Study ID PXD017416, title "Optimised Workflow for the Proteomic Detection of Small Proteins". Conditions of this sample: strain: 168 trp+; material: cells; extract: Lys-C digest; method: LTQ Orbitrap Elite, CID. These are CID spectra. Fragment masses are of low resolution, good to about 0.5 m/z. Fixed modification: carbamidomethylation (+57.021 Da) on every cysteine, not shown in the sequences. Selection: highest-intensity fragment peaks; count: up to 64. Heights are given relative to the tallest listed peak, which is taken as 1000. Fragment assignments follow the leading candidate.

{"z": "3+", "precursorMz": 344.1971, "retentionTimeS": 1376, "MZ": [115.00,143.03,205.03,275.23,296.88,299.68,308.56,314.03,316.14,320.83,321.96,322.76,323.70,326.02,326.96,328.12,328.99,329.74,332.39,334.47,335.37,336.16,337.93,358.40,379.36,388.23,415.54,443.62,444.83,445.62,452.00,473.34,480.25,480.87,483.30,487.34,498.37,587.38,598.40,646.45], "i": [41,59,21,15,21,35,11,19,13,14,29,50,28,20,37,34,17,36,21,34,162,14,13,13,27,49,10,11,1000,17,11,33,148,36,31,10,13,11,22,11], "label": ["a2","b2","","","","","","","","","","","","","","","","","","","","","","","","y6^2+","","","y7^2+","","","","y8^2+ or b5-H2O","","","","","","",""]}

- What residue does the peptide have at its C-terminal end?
  Lysine, K.

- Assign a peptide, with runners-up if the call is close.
  AAIELEEKK
Confidence: confident, 99%
Other contenders: nothing close

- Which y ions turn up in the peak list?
  y6 and y7.

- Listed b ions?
  b2.

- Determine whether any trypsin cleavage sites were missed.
  The number of missed sites is 1: after K8.

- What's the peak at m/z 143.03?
  The peak at m/z 143.03 is assigned to b2, which represents the first 2 residues (AA), charge 1+.